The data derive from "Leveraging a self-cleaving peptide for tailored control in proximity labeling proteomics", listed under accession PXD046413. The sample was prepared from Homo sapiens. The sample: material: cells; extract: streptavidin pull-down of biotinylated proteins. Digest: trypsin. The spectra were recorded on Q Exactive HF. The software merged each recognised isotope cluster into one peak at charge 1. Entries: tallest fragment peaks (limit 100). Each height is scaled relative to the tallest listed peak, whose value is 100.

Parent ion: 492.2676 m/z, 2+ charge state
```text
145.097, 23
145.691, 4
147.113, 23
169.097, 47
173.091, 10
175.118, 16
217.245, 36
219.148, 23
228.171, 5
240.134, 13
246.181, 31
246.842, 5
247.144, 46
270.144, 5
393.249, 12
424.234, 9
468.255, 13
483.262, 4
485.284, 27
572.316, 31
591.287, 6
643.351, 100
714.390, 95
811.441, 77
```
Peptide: TAPAASPNVR
Confidence: 0.99
Molecular formula: C41H70N14O14; Error: +1.1 ppm; Explained intensity: 70%; Bond coverage: 6 of 9; Protein: Pyruvate carboxylase, mitochondrial (PC, P11498); Position in protein: 21-30; Observed mass: 982.521 Da
Fragment annotation: 175.118 y1+ | 485.284 y4+ | 572.316 y5+ | 643.351 y6+ | 714.390 y7+ | 811.441 y8+ | 173.091 b2+ | 270.144 b3+ | 468.255 y4-NH3+ | 145.097 a2+ | 483.262 precursor-H2O++ | 169.097 internal AP | 240.134 internal APA